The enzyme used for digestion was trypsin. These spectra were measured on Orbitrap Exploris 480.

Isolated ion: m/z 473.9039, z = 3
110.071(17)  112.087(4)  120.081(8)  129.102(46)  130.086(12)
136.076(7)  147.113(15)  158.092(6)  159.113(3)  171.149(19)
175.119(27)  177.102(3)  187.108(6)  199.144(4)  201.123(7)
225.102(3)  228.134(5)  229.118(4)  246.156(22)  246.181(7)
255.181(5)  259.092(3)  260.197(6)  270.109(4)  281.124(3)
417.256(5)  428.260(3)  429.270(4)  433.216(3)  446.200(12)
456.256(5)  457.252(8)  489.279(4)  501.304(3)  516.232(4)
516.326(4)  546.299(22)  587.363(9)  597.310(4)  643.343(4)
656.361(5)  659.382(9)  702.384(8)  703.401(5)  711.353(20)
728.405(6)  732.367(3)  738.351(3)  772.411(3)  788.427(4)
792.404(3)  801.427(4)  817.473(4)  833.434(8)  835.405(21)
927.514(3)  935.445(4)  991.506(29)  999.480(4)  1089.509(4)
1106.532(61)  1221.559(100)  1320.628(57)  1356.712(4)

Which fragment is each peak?
175.119: y1 +R; 433.216: y4 +NSG; 738.351: y7 +SFA; 835.405: y8 +P; 991.506: y9 +R; 1106.532: y10 +D; 1221.559: y11 +D; 1320.628: y12 +V; 199.144: b2 +VV; 158.092: y1-NH3; 1089.509: y10-NH3; 171.149: a2; 112.087: imm. R-NH3; 120.081: imm. F

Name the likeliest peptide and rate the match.
VVDDRPSFANSGR (99%)

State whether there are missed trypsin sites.
No missed sites.

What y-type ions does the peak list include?
y1, y4, y7, y8, y9, y10, y11 and y12.